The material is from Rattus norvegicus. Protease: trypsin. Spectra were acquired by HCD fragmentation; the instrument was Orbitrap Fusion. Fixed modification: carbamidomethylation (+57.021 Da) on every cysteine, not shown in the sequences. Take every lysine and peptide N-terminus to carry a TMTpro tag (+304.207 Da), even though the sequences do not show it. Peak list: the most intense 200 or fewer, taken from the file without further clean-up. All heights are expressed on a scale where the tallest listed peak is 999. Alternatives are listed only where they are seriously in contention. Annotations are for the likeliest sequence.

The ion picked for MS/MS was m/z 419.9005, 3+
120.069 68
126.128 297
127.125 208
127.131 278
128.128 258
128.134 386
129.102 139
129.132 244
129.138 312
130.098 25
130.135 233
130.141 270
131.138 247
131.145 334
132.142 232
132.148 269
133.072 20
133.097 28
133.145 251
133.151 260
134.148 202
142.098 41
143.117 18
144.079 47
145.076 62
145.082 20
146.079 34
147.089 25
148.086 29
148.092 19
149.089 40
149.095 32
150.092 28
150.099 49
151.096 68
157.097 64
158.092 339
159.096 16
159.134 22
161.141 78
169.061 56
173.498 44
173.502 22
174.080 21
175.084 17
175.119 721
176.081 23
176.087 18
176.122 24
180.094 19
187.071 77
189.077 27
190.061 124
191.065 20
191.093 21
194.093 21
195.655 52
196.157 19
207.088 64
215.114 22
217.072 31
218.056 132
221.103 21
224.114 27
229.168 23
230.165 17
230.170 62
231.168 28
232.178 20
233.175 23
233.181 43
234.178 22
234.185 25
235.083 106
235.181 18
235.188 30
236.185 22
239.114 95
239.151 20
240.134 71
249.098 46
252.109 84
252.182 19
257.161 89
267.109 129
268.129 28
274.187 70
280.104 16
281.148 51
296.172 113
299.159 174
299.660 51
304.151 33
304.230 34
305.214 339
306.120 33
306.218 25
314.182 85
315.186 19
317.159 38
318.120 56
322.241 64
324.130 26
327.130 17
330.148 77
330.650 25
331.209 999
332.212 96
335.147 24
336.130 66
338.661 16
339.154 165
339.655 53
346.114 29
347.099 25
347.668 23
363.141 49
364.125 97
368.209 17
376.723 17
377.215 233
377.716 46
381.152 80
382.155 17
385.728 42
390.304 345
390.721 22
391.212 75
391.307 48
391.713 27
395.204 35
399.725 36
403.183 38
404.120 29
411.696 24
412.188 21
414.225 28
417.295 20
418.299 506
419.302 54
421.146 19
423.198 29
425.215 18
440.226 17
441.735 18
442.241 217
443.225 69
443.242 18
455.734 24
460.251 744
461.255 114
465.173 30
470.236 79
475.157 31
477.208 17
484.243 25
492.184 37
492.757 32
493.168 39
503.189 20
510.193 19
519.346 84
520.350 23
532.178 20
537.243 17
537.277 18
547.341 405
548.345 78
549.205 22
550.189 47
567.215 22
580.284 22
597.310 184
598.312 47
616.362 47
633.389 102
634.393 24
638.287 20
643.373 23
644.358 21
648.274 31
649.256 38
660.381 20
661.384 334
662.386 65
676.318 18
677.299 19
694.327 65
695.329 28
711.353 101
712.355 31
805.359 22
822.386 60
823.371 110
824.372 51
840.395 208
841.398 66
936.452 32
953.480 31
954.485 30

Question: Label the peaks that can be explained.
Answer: 175.119 [y1 +R]; 274.187 [y2 +V]; 331.209 [y3 +G]; 460.251 [y4 +E]; 597.310 [y5 +H]; 299.159 [y5^2]; 711.353 [y6 +N]; 840.395 [y7 +E]; 418.299 [b1 +I]; 547.341 [b2 +E]; 661.384 [b3 +N]; 399.725 [b4^2 +H]; 492.757 [b6^2 +EG]; 158.092 [y1-NH3]; 257.161 [y2-NH3]; 314.182 [y3-NH3]; 442.241 [y4-H2O]; 443.225 [y4-NH3]; 580.284 [y5-NH3]; 694.327 [y6-NH3]; 347.668 [y6-NH3^2]; 822.386 [y7-H2O]; 823.371 [y7-NH3]; 411.696 [y7-H2O^2]; 412.188 [y7-NH3^2]; 643.373 [b3-H2O]; 644.358 [b3-NH3]; 390.721 [b4-H2O^2]; 391.212 [b4-NH3^2]; 455.734 [b5-NH3^2]; 484.243 [b6-NH3^2]; 390.304 [a1]; 519.346 [a2]; 633.389 [a3]; 414.225 [precursor-NH3^3]; 129.102 [GV-CO internal]; 157.097 [GV internal]; 169.061 [EG-H2O internal]; 187.071 [EG internal]; 224.114 [NH-CO internal]; 239.114 [HE-CO internal]; 249.098 [HE-H2O internal]; 252.109 [NH internal]; 267.109 [HE internal]; 306.120 [HEG-H2O internal]; 324.130 [HEG internal]; 363.141 [ENH-H2O internal]; 381.152 [ENH internal]; 423.198 [HEGV internal]; 510.193 [ENHE internal]; 305.214 [whole tag]; 126.128 [reporter ion]; 127.125 [reporter ion]; 127.131 [reporter ion]; 128.128 [reporter ion]; 128.134 [reporter ion]; 129.132 [reporter ion]; 129.138 [reporter ion]; 130.135 [reporter ion]; 130.141 [reporter ion]; 131.138 [reporter ion]; 131.145 [reporter ion]; 132.142 [reporter ion]; 132.148 [reporter ion]; 133.145 [reporter ion]; 133.151 [reporter ion]; 134.148 [reporter ion]; 159.096 [y1-NH3 isotope]; 176.122 [y1 isotope]; 299.660 [y5^2 isotope]; 306.218 [whole tag isotope]; 315.186 [y3-NH3 isotope]; 332.212 [y3 isotope]; 382.155 [ENH internal isotope]; 391.307 [a1 isotope]; 391.713 [b4-NH3^2 isotope]; 419.302 [b1 isotope]; 443.242 [y4-H2O isotope]; 461.255 [y4 isotope]; 520.350 [a2 isotope]; 548.345 [b2 isotope]; 598.312 [y5 isotope]; 634.393 [a3 isotope]; 662.386 [b3 isotope]; 695.329 [y6-NH3 isotope]; 712.355 [y6 isotope]; 824.372 [y7-NH3 isotope]; 841.398 [y7 isotope]

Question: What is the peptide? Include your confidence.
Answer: IENHEGVR
Probability: 0.99

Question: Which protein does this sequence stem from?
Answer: Pyruvate kinase PKM (Pkm, P11980), residues 271 to 278; number of other genes with the same peptide: 3.

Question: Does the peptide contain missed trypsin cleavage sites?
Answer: It has none.